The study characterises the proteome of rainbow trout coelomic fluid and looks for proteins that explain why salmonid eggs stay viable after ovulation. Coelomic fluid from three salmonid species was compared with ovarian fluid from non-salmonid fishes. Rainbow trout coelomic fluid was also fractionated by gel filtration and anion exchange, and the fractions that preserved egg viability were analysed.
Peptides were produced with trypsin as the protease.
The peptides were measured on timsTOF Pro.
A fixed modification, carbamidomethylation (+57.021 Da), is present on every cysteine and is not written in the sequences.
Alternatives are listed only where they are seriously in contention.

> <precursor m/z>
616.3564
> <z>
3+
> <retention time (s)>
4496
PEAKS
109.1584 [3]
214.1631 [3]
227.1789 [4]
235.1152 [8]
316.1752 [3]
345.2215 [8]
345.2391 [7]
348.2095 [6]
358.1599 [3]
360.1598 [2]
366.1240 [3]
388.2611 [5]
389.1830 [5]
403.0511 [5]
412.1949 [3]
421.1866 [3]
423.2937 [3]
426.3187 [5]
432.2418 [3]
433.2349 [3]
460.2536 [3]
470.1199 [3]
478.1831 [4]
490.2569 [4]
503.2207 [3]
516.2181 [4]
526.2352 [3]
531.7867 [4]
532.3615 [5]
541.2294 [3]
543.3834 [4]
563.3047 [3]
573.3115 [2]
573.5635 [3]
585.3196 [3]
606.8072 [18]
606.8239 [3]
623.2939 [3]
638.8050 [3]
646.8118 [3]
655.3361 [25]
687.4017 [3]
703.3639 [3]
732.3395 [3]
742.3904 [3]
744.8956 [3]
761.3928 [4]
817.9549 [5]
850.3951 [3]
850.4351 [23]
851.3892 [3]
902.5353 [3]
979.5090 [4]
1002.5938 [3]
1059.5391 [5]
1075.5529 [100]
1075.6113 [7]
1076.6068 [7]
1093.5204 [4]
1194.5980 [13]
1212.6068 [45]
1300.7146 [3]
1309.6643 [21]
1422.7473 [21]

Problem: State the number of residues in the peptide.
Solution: Peptide length = 16 residues.

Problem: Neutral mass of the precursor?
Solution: 1846.047 Da, which is the difference m/z − 1.00728 multiplied by 3.

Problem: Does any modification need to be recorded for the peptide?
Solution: No, there is none to report.

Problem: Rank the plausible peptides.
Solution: VLLVIPHPQYNIDGLR - 99%

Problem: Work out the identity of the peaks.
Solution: 345.22 = y3; 389.18 = int PQY; 423.29 = int LVIP; 460.25 = y4; 503.22 = int PQYN; 606.81 = y10 2+; 623.29 = int PHPQY; 646.81 = y11-NH3 2+; 655.34 = y11 2+; 703.36 = y12-NH3 2+; 817.95 = y14 2+; 850.44 = y7; 1075.55 = y9; 1194.60 = y10-H2O; 1212.61 = y10; 1309.66 = y11; 1422.75 = y12

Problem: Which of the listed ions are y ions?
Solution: y3, y4, y7, y9, y10, y11, y12 and y14.

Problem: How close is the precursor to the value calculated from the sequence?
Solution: With a calculated m/z of 616.3561, the error comes to +0.5 ppm.